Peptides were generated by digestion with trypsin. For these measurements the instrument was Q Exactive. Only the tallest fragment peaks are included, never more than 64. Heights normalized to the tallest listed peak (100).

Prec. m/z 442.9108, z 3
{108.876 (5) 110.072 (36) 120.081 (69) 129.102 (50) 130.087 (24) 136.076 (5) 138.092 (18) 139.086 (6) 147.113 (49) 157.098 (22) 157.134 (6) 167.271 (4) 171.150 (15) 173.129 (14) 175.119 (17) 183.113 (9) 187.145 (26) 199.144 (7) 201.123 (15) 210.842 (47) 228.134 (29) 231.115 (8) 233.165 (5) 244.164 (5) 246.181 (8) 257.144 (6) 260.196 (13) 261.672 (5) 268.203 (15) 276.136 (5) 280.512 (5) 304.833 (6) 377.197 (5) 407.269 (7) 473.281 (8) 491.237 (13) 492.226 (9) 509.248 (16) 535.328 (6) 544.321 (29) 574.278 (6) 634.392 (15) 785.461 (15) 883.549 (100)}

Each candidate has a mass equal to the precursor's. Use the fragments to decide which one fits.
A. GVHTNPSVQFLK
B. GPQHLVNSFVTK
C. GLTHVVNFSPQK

A, which is GVHTNPSVQFLK. b and y ion matches: 7 for A, 1 for B and 2 for C.

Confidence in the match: 99%
What each peak is: 147.113 = y1; 260.196 = y2; 407.269 = y3; 535.328 = y4; 634.392 = y5; 157.098 = b2; 509.248 = b5; 130.087 = y1-NH3; 139.086 = b2-H2O; 377.197 = b4-H2O; 491.237 = b5-H2O; 492.226 = b5-NH3; 129.102 = a2; 228.134 = internal VQ; 276.136 = internal QF; 110.072 = imm(H); 120.081 = imm(F)